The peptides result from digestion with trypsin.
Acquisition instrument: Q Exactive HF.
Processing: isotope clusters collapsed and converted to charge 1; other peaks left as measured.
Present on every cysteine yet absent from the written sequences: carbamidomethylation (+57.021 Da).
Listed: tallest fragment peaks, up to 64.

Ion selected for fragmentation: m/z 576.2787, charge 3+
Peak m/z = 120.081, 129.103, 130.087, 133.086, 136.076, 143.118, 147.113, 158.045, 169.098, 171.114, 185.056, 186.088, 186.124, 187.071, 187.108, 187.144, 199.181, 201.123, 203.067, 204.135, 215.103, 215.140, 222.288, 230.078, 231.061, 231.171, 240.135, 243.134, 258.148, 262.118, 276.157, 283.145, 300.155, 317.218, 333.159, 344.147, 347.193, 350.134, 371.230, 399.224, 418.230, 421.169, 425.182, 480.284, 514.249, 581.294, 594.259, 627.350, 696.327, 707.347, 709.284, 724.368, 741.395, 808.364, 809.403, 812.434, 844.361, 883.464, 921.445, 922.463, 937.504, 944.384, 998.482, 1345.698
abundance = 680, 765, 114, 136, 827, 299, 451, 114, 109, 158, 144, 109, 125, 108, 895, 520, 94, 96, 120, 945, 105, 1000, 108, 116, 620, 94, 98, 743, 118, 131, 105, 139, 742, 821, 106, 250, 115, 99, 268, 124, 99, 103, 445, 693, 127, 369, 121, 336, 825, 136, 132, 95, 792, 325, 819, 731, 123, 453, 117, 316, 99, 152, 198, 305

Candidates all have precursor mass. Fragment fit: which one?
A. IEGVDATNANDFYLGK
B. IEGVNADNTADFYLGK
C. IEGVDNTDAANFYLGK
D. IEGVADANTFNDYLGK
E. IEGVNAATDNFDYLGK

Select C (IEGVDNTDAANFYLGK). How many b and y ions does each candidate match? 9 for A, 8 for B, 14 for C, 7 for D and 7 for E.

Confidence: secure
Fragment assignments:
120.081 imm. F
129.103 y1-H2O
130.087 y1-NH3
136.076 imm. Y
143.118 internal LG-CO
147.113 y1
171.114 internal LG
186.088 internal AN
186.124 y2-H2O
187.071 internal EG
187.108 y2-NH3
204.135 y2
215.103 internal VD
215.140 a2
230.078 internal DN
243.134 b2
262.118 internal NF
300.155 b3
317.218 y3
333.159 internal ANF
371.230 a4
399.224 b4
425.182 internal NFY
480.284 y4
514.249 b5
627.350 y5
724.368 y6-NH3
741.395 y6
812.434 y7
844.361 b8
883.464 y8
998.482 y9